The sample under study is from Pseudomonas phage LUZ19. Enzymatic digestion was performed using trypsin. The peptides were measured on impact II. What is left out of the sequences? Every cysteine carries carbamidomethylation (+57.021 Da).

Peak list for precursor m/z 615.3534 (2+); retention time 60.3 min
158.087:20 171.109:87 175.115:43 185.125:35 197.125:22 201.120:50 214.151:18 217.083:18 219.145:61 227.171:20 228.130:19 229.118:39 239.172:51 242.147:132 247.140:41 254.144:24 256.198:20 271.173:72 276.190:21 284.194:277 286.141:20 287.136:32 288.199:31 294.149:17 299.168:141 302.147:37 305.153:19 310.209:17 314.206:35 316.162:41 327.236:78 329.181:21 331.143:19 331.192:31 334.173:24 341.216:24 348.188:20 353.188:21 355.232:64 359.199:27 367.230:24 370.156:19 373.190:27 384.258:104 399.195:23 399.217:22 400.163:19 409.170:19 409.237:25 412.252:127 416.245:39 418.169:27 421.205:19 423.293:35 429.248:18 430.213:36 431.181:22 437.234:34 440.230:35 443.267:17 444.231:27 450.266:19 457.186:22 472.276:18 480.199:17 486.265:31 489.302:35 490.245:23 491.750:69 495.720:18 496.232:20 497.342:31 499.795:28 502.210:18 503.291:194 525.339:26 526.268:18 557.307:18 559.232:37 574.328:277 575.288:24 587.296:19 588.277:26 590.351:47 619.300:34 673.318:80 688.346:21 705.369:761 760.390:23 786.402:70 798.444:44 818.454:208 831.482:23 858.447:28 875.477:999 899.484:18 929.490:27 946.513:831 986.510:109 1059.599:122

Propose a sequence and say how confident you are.
GIIAGIMASQIR
Certainty: very high, 99%

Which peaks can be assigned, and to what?
m/z 875.477: y8
m/z 946.513: y9
m/z 705.369: y6
m/z 284.194: b3
m/z 574.328: y5
m/z 818.454: y7
m/z 503.291: y4
m/z 242.147: QI internal
m/z 412.252: b5
m/z 1059.599: y10
m/z 384.258: a5
m/z 327.236: a4
m/z 271.173: y2-NH3
m/z 355.232: b4
m/z 287.136: ASQ internal
m/z 497.342: a6
m/z 486.265: y4-NH3
m/z 288.199: y2
m/z 858.447: y8-NH3
m/z 929.490: y9-NH3
m/z 373.190: AGIM internal
m/z 525.339: b6
m/z 353.188: y6(2+)
m/z 329.181: SQI internal
m/z 688.346: y6-NH3
m/z 256.198: a3
m/z 557.307: y5-NH3

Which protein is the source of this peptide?
Tail fibre protein (gp39, A9J7C8), residues 3 to 14.

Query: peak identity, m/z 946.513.
m/z 946.513, ion y9, the last 9 residues (AGIMASQIR), charge 1+.